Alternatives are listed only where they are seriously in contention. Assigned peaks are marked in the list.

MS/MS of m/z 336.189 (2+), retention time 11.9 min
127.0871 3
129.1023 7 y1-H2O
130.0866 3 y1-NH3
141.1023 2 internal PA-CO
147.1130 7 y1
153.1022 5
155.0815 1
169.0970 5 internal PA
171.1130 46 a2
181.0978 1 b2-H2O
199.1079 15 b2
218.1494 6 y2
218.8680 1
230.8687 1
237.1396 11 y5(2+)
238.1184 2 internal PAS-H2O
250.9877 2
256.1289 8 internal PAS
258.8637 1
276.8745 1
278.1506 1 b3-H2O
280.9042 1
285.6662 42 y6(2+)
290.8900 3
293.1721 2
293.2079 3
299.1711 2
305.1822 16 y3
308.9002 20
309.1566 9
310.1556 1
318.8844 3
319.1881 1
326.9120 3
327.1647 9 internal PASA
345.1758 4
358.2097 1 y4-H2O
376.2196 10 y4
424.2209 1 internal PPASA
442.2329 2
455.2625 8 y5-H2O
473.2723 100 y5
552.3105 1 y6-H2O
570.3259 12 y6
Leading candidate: TPPASAK
ID confidence: near certain, 99%
PTMs: none
Source protein: Voltage-dependent L-type calcium channel subunit beta-1 (CACNB1, Q02641)
Residues: 205-211
Measured neutral mass: 670.363 Da
Order taken from the database: none

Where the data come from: The sample was taken from Homo sapiens. Fragmentation = HCD.